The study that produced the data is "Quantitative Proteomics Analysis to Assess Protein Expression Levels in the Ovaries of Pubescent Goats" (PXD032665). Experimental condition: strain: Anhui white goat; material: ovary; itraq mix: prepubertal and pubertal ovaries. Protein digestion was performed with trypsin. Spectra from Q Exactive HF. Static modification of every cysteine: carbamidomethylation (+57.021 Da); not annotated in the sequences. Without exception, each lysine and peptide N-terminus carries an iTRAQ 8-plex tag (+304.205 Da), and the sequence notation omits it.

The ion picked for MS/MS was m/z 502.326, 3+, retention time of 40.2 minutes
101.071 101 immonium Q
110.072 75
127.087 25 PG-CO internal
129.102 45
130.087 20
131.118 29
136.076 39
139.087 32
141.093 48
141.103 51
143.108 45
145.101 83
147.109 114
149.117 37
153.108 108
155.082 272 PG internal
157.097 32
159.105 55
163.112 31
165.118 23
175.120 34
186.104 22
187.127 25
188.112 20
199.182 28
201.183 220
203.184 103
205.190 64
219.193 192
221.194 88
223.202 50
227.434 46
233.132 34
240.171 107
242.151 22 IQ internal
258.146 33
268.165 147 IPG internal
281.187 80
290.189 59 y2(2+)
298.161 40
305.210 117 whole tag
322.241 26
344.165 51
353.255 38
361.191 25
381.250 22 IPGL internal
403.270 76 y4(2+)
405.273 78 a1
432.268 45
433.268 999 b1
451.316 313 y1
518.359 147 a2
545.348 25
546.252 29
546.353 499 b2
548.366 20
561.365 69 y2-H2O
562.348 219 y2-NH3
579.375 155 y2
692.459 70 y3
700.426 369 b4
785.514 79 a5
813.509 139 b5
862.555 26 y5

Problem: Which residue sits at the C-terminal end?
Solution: Lysine, K.

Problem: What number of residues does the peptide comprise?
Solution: It contains 8 residues.

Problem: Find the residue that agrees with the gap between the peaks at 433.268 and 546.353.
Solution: The residue matching the gap of 113.085 is leucine or isoleucine (L/I), residue mass 113.084.

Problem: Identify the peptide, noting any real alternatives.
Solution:
1) QIPGLIQK [very high]

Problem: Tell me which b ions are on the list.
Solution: b1, b2, b4 and b5.

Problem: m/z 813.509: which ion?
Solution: m/z: 813.509 | Ion: b5 | Description: the first 5 residues (QIPGL), charge 1+

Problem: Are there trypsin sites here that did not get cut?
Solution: No missed cleavages.